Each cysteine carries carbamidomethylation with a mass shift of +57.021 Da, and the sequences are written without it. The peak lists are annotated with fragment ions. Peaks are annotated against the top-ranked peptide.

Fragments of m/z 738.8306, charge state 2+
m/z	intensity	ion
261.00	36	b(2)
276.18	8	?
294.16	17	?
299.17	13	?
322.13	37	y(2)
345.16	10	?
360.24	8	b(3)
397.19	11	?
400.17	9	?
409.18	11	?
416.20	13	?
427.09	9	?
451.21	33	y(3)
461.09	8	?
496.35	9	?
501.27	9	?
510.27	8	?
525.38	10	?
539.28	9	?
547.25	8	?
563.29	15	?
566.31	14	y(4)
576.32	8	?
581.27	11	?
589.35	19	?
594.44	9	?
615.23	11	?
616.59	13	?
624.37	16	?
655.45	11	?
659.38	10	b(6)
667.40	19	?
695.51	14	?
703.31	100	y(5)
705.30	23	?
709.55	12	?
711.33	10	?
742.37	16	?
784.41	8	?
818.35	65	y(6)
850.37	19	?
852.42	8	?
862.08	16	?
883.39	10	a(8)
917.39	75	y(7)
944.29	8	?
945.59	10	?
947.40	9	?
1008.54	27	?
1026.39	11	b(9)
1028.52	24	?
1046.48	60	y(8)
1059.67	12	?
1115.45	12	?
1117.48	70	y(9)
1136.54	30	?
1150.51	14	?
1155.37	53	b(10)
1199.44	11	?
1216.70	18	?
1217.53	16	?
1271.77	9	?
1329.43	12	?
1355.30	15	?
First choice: MEVAEVDHDEFR (high)
Modified residues: none; Precursor error: +7.8 ppm; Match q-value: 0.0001; Precursor neutral mass: 1475.647 Da; Order not fixed by the main ion series: M1-E2, F11-R12

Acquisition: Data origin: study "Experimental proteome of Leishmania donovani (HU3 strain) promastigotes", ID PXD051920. Source organism: Leishmania donovani. Mid-log promastigotes lysed in SDS/urea buffer; S-Trap trypsin digestion or short-run SDS-PAGE in-gel digestion with trypsin or chymotrypsin; C18 desalting; nanoLC (180 min gradient, C18) on LTQ-Orbitrap Velos Pro, top-20 DDA with dynamic exclusion. Conditions of this sample: strain: HU3; material: promastigote cells; time: mid-logarithmic growth phase; medium: RPMI with 10% fetal bovine serum and hemin. Proteins were digested with trypsin. The mass spectrometer used for acquisition was LTQ Orbitrap Velos. Low-resolution MS/MS; allow 0.5 m/z on fragment masses.